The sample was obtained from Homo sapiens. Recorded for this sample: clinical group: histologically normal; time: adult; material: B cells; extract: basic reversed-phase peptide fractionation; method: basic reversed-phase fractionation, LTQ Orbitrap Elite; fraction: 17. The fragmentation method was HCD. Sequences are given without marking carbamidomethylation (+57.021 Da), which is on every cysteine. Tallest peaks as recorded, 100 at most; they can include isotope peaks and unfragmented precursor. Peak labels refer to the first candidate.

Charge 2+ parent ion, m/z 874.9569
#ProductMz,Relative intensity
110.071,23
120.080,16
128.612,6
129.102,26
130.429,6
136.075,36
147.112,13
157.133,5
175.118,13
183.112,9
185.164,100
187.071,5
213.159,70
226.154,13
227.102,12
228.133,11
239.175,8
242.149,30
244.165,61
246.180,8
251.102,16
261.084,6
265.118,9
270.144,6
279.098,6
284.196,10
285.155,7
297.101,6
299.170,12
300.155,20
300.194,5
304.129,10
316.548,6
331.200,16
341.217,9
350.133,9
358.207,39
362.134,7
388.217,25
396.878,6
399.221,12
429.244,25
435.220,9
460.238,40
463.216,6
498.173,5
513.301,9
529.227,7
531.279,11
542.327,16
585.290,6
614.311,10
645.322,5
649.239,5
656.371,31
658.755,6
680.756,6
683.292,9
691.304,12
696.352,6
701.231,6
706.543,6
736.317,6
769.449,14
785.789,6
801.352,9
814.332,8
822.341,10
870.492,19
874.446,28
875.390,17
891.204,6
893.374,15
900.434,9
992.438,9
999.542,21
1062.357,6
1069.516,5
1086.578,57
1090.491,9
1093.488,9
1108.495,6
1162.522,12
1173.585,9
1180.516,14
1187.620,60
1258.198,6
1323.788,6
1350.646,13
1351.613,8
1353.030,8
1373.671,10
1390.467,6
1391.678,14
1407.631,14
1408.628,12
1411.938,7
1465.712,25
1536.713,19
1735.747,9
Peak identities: y1+ at 147.112 | y2+ at 244.165 | y3+ at 358.207 | y4+ at 429.244 | y5+ at 542.327 | y6+ at 656.371 | y7+ at 769.449 | y8+ at 870.492 | y9+ at 999.542 | y10+ at 1086.578 | y11+ at 1187.620 | y13+ at 1465.712 | b2+ at 213.159 | b3+ at 284.196 | b4+ at 399.221 | y1-H2O+ at 129.102 | y2-H2O+ at 226.154 | b6-H2O+ at 645.322 | a2+ at 185.164 | int. AD at 187.071 | int. LN at 228.133 | int. DY-CO at 251.102 | int. YT at 265.118 | int. DY at 279.098 | int. NLA at 299.170 | int. LAD at 300.155 | int. LNL at 341.217 | int. ADY at 350.133 | int. LADY at 463.216 | imm(Y) at 136.075
Matches:
1) VLADYTSETLNLANPK: almost certain
Modified residues: none
Chemical formula: C77H125N19O27
Calculated mass: 1747.8992 Da
Mass error: +0.0 ppm
Bonds covered: 14 of 15
Source protein: WD repeat- and FYVE domain-containing protein 4 (WDFY4, Q6ZS81)
Location: 2576-2591
Observed mass: 1747.899 Da